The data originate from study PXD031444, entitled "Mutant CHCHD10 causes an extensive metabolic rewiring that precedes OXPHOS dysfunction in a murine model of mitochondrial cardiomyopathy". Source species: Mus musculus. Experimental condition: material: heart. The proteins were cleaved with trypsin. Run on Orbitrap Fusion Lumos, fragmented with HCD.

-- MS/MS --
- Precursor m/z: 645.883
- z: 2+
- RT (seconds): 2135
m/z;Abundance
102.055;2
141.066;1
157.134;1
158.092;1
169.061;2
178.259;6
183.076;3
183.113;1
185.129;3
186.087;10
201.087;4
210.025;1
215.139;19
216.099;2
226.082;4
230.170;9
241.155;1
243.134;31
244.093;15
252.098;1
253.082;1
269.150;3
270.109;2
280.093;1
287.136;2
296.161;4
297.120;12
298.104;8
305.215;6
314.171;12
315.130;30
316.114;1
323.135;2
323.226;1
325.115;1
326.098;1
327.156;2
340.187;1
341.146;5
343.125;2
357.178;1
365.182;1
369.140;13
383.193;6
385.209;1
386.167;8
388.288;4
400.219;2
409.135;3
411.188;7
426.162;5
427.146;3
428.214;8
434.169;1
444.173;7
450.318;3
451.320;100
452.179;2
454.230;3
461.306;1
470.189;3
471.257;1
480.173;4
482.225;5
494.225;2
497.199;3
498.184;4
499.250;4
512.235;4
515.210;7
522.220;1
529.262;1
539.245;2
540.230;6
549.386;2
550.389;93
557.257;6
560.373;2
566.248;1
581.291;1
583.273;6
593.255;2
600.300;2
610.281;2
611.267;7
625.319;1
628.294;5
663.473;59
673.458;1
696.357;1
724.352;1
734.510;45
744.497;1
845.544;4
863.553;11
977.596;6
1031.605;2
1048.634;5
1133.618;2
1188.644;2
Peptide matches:
- [Acetyl]-M[Oxidation]NARPLVK[TMTpro] | good
PTMs: acetylation on the N-terminus, oxidation on M1 and a TMTpro tag on K8; Chemical formula: C50[13C]7H100N14[15N]2O15S; Matched intensity: 38%; Bond coverage: 3 of 7; Observed mass: 1289.751 Da
Ion assignments: whole tag (305.215), y1 (451.320), y2 (550.389), b5-H2O (610.281), b5-NH3 (611.267), b5 (628.294), y3 (663.473), b6-NH3 (724.352)